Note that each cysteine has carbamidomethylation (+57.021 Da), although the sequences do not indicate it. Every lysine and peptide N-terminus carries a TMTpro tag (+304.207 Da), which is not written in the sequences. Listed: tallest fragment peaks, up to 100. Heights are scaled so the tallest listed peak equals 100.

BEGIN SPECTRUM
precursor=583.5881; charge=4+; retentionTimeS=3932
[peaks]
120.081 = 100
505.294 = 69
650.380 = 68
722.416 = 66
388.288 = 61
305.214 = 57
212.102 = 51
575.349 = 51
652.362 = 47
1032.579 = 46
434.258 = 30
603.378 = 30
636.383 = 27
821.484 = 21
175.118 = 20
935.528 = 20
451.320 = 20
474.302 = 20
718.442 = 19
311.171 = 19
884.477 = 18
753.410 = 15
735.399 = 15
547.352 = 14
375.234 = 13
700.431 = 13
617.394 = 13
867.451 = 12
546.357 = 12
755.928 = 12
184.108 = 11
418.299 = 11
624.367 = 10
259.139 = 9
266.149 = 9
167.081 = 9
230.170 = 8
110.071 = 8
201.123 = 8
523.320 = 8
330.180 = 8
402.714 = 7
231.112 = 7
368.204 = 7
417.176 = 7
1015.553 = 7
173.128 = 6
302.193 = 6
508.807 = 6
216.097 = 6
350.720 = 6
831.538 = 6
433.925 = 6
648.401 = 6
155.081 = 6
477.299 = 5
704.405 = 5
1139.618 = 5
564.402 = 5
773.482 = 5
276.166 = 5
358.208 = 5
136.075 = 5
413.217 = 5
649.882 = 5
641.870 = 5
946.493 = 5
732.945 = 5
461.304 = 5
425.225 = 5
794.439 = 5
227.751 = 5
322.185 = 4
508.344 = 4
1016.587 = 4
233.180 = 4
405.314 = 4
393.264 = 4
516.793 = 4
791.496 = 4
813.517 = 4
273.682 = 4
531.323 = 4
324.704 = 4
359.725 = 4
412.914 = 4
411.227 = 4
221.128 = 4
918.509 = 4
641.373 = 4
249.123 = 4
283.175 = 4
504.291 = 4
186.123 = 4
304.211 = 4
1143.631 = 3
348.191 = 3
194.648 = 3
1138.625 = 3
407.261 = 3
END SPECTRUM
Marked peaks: 175.118 = y1 +R, 276.166 = y2 +T, 375.234 = y3 +V, 474.302 = y4 +V, 575.349 = y5 +T, 722.416 = y6 +F, 821.484 = y7 +V, 935.528 = y8 +N, 1032.579 = y9 +P, 516.793 = y9^2+, 732.945 = y10^2+ +K, 434.258 = b1 +E, 505.294 = b2 +A, 652.362 = b3 +F, 753.410 = b4 +T, 867.451 = b5 +N, 650.380 = b6^2+ +K, 755.928 = b8^2+ +PN, 259.139 = y2-NH3, 358.208 = y3-NH3, 704.405 = y6-H2O, 918.509 = y8-NH3, 1015.553 = y9-NH3, 735.399 = b4-H2O, 641.373 = b6-H2O^2+, 641.870 = b6-NH3^2+, 477.299 = a2, 624.367 = a3, 173.128 = internal TV-CO, 184.108 = internal PN-CO, 201.123 = internal TV, 212.102 = internal PN, 216.097 = internal TN, 221.128 = internal FT-CO, 231.112 = internal FT-H2O, 249.123 = internal FT, 311.171 = internal PNV, 330.180 = internal VFT-H2O, 348.191 = internal VFT, 547.352 = internal NK, 648.401 = internal TNK, 120.081 = imm F, 305.214 = whole tag
Sequence: EAFTNKPNVFTVVTR (confidence 0.99)
Modified residues: only the fixed ones
Matched intensity: 66%
Source protein: Filamin-B (FLNB, O75369)
Position in protein: 1340-1354
Organism: Homo sapiens
Measured neutral mass: 2330.323 Da
Stretches of unproven order: none

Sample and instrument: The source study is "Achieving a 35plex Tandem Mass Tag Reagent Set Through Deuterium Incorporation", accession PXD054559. Taxon: Homo sapiens. Sample details: material: cells. Digest: trypsin. Frag. method: HCD.